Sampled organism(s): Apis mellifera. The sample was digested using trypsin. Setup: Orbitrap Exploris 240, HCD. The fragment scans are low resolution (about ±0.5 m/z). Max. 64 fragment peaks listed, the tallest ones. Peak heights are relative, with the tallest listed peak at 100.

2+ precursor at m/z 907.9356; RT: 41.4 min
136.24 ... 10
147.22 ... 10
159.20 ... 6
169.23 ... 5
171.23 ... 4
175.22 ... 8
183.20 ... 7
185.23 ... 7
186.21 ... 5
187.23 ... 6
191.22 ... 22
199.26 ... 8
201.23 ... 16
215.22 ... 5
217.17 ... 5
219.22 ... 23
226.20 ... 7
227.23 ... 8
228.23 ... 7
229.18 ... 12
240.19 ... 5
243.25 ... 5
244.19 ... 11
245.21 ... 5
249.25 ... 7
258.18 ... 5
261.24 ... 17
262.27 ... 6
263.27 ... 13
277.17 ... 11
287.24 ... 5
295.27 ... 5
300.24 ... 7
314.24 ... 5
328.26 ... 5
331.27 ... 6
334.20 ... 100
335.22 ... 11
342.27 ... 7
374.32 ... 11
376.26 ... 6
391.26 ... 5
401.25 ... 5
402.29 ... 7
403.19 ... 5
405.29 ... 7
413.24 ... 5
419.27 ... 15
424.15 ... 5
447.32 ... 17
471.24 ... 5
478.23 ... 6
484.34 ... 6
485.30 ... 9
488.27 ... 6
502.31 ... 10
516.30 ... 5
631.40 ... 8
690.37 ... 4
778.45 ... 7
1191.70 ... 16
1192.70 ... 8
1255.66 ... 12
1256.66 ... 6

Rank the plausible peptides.
AFDLISNEM[Oxidation]FEQINK
Confidence in the match: confident

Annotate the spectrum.
y1 = 147.22, a2 = 191.22, b2-H2O = 201.23, b2 = 219.22, y2-H2O = 243.25, y2-NH3 = 244.19, y2 = 261.24, b3 = 334.20, y3 = 374.32, a4 = 419.27, b4 = 447.32, y4-H2O = 484.34, y4-NH3 = 485.30, y4 = 502.31, y5 = 631.40, y6 = 778.45, y10 = 1255.66, y10 13C = 1256.66

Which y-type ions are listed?
y1, y2, y3, y4, y5, y6 and y10.

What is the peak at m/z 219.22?
Identity of m/z 219.22: b2 - the first 2 residues (AF), charge 1+.

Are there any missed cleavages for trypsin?
Missed cleavages: none.